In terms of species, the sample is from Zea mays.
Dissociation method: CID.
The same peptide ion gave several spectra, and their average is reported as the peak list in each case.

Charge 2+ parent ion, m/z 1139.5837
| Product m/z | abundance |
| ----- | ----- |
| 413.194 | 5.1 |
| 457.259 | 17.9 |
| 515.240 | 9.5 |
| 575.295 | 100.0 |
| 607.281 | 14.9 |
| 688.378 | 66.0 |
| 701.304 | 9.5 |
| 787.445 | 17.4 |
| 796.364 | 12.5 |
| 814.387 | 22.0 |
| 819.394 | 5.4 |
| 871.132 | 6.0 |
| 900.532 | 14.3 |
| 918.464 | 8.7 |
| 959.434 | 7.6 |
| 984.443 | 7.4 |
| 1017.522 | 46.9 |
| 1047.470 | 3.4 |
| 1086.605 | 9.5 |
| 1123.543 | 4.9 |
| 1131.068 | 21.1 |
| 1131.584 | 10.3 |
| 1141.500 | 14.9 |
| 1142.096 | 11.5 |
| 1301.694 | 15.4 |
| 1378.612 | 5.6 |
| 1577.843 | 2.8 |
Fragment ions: 575.295 is y5+; 688.378 is y6+; 814.387 is b8+; 1131.068 is p-NH3++; 787.445 is y7+; 1301.694 is y11+; 900.532 is y8+; 796.364 is b8-H2O+; 1131.584 is p-NH3++ iso1; 1086.605 is y9+; 515.240 is b5+; 701.304 is b7+; 959.434 is b9-H2O+; 1378.612 is b12+; 1577.843 is y13+
Best match: ENSIADALYSQWLVLPETTK
Confidence: fairly high
Lower-ranked matches: nothing close
Modifications: none; Theoretical neutral mass: 2277.1529 Da; Share of listed intensity explained: 69%